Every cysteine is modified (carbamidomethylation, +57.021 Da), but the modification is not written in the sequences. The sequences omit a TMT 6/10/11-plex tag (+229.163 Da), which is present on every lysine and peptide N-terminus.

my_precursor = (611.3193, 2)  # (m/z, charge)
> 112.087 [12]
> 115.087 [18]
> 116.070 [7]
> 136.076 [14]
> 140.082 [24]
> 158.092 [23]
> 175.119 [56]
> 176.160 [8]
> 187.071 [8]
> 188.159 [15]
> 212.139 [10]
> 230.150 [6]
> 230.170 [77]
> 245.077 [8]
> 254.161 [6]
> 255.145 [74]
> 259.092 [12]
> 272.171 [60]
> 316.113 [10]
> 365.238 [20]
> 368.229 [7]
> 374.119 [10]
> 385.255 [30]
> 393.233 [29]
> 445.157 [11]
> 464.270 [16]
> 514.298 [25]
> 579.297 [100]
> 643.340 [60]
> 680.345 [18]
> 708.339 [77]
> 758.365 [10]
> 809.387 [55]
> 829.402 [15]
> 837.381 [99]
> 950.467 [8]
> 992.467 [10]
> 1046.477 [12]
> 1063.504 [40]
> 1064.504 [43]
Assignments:
175.119 → y1+ +R
272.171 → y2+ +P
385.255 → y3+ +I
514.298 → y4+ +E
643.340 → y5+ +E
758.365 → y6+ +D
829.402 → y7+ +A
393.233 → b1+ +Y
464.270 → b2+ +A
579.297 → b3+ +D
708.339 → b4+ +E
837.381 → b5+ +E
950.467 → b6+ +I
158.092 → y1-NH3+
254.161 → y2-H2O+
255.145 → y2-NH3+
368.229 → y3-NH3+
365.238 → a1+
680.345 → a4+
809.387 → a5+
187.071 → int. AD
245.077 → int. DE
259.092 → int. EE
316.113 → int. ADE
374.119 → int. DEE
445.157 → int. ADEE
112.087 → Imm-R-NH3
136.076 → Imm-Y
230.170 → whole tag
Rank 1: YADEEIPR 99%
Modifications: only the fixed ones
Monoisotopic mass: 1220.6240 Da
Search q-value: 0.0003
Protein match: Filamin-B (FLNB, O75369)
Protein positions: 1497-1504
Precursor neutral mass: 1220.624 Da

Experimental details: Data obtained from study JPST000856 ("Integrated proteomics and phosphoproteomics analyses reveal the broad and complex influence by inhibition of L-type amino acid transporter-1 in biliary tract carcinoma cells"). The sample was taken from Homo sapiens. The protease used was trypsin. Instrument = Q Exactive.